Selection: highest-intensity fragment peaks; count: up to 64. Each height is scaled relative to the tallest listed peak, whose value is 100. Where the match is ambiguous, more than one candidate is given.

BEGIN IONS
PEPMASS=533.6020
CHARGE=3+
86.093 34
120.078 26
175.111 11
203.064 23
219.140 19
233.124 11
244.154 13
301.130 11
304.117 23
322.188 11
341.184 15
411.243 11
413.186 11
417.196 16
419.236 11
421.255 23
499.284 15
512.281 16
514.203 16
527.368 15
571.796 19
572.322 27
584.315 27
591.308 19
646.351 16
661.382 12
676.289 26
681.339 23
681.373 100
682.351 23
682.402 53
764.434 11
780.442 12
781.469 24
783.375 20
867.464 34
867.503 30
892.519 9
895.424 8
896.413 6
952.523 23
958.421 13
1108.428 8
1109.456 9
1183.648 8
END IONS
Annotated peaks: 322.19 is y2 +FR | 421.26 is y3 +V | 584.32 is y4 +Y | 681.37 is y5 +P | 341.18 is y5(2+) | 780.44 is y6 +V | 867.46 is y7 +S | 203.06 is b2 +SD | 304.12 is b3 +T | 417.20 is b4 +I
Ranked matches:
* SDTIDTVSVPYVFR (almost certain, 99%)
Monoisotopic mass: 1597.7988 Da
Backbone bonds with an ion: 9 of 13
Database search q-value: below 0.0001
Taxon: Homo sapiens

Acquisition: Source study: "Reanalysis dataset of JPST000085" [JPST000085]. Organism(s): Homo sapiens. Deep single-shot proteome profiling of a human induced pluripotent stem cell line using a two-meter monolithic silica C18 capillary column without prefractionation. There are no experimental groups; runs appear to be repeated analyses of three samples. Recorded for this sample: strain: 585A1 induced pluripotent stem cell line; material: cells. The digest was prepared with trypsin. Run on TripleTOF 5600.